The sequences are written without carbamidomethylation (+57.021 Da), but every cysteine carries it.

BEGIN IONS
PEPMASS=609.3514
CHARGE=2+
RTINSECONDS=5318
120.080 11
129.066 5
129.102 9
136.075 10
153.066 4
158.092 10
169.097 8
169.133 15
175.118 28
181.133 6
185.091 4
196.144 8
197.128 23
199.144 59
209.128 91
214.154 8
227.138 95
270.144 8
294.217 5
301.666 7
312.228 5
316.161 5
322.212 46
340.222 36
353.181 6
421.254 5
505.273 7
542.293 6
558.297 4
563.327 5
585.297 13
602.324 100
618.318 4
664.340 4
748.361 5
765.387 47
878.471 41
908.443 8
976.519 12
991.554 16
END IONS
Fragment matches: 175.118 y1 +R | 505.273 y5 | 602.324 y6 +P | 301.666 y6^2 | 765.387 y7 +Y | 878.471 y8 +L | 991.554 y9 +I | 227.138 b2 +(+26.02)-LS | 340.222 b3 +I | 158.092 y1-17 | 316.161 y3-17 | 585.297 y6-17 | 748.361 y7-17 | 209.128 b2-18 | 322.212 b3-18 | 199.144 a2 | 312.228 a3 | 169.097 int. PA | 270.144 int. PAT | 136.075 Imm-Y
Best hit: (+26.02)-LSILYPATTGR
Conf.: 90%
Other candidates: none in contention
Modifications: an acetaldehyde adduct on the N-terminus; Monoisotopic mass: 1216.6816 Da; Precursor error: +5.5 ppm; Cleavages seen: 6 of 10; Protein match: Peroxiredoxin-6 (PRDX6, P30041); Position in protein: 145-155; Stretches of unproven order: L1-S2, A7-G10

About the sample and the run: The sample originates from Homo sapiens. The sample: strain: OCI-AML5; material: cells. Proteins were proteolysed with trypsin. Peptides were fragmented with HCD and the spectra were recorded on Q Exactive HF.